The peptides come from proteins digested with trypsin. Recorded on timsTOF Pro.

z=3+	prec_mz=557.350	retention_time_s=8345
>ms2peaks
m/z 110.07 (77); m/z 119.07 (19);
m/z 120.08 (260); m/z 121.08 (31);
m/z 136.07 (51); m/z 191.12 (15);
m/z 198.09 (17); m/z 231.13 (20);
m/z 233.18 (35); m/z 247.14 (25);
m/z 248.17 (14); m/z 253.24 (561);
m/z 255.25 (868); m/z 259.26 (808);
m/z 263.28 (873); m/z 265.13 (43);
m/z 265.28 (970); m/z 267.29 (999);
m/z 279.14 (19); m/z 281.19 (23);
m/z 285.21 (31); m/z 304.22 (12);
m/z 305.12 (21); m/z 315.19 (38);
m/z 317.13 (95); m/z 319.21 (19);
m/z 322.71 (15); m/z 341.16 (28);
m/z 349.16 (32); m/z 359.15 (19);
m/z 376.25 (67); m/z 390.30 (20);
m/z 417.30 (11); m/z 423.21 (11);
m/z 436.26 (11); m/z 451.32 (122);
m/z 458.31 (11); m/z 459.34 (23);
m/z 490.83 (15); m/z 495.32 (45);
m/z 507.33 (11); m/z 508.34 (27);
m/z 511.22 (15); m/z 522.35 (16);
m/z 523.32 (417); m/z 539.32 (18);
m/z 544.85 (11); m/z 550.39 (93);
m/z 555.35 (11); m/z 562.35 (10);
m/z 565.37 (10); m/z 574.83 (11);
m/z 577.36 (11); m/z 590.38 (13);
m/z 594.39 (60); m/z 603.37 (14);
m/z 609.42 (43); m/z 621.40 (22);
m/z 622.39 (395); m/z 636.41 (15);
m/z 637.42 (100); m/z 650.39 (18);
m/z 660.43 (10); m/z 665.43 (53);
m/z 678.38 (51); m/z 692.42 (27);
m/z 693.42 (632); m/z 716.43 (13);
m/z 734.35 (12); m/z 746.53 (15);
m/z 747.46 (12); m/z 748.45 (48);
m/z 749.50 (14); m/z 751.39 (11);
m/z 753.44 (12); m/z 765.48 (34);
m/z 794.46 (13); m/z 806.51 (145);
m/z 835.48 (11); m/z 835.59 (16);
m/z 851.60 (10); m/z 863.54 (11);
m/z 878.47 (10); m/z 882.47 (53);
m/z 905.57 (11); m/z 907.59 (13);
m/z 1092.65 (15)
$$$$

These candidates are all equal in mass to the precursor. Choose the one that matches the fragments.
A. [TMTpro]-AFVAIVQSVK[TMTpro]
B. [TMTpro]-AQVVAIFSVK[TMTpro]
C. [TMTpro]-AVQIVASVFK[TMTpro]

Answer A: [TMTpro]-AFVAIVQSVK[TMTpro]. b and y ions matched in the spectrum: 11 for A, 5 for B and 2 for C.

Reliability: 0.99
What each peak is: {"b4": 693.42, "b2": 523.32, "b3": 622.39, "immonium F": 120.08, "b5": 806.51, "y1": 451.32, "y3": 637.42, "y2": 550.39, "b1": 376.25, "a3": 594.39, "a4": 665.43, "y4-NH3": 748.45, "a2": 495.32, "y4": 765.48, "y3(2+)": 319.21, "y4-H2O": 747.46, "b6": 905.57, "y8-H2O(2+)": 565.37}